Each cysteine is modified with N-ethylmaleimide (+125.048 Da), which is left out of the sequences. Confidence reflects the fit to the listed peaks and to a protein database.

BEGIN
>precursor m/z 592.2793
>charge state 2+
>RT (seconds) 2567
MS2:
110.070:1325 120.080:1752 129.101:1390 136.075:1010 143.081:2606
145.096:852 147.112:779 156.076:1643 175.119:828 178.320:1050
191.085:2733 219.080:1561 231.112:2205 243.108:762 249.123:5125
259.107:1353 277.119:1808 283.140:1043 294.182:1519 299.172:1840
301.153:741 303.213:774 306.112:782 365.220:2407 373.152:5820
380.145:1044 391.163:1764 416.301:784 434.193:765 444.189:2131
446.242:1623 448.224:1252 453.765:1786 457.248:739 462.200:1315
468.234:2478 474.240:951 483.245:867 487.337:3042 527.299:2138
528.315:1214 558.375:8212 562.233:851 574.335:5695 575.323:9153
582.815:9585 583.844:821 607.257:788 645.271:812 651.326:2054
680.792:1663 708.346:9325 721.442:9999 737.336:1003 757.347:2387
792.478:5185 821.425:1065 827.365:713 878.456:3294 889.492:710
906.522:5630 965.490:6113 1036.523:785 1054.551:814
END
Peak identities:
- y1 +R, 175.119
- y6, 651.326
- y7 +G, 708.346
- y8 +L, 821.425
- y9 +G, 878.456
- y10 +S, 965.490
- y10^2+, 483.245
- b2 +SM, 219.080
- b3 +S, 306.112
- b8, 737.336
- y10-18^2+, 474.240
- a2, 191.085
- F immonium, 120.080
Likeliest peptide: SMSGLGGFNSAR (very strong, 99%)
Elemental formula: C48H78N16O17S
Precursor mass error: -0.9 ppm
Explained intensity: 21%
Bond coverage: 7 of 11
Precursor neutral mass: 1182.544 Da
Residues the ladder does not order: S1-M2, G7-F8, N9-A11
Probable co-eluting peptide: EFNAYAALRK/2 at m/z 591.82, with y1 147.112, b2 277.119, y2 303.213, b3 391.163, y3 416.301, b4 462.200, y4 487.337, y5 558.375, y6 721.442, y7 792.478, y8 906.522, b9 1036.523

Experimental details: Species listed for the study: Yarrowia lipolytica and Rhodotorula toruloides. Sample details: strain: IFO0880; material: cells; method: label-free data-dependent acquisition, Orbitrap Fusion Lumos. Digestion protease: trypsin. Fragmented using HCD.